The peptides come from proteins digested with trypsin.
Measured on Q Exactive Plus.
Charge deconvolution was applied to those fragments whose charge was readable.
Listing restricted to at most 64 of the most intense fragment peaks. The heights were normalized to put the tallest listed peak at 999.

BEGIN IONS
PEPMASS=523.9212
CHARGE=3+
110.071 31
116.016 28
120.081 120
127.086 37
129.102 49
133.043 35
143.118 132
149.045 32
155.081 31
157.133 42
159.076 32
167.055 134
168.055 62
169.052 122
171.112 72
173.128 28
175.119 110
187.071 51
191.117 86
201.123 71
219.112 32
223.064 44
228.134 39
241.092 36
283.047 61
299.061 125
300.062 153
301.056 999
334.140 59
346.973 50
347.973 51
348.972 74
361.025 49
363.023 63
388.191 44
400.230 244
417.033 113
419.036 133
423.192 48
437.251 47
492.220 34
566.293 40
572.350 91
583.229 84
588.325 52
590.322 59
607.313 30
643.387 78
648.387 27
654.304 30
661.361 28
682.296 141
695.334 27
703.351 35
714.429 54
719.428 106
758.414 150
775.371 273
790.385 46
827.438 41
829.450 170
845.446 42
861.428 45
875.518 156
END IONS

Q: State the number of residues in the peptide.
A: It has 13 residues.

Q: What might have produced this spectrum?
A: HDAVC(cam)VLPYDPQR, very strong, 99%

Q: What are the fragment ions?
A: y1 at 175.12 | y3 at 400.23 | y6 at 775.37 | y6 2+ at 388.19 | b5 at 583.23 | b6 at 682.30 | a6 at 654.30 | immonium H at 110.07 | immonium C(cam) at 133.04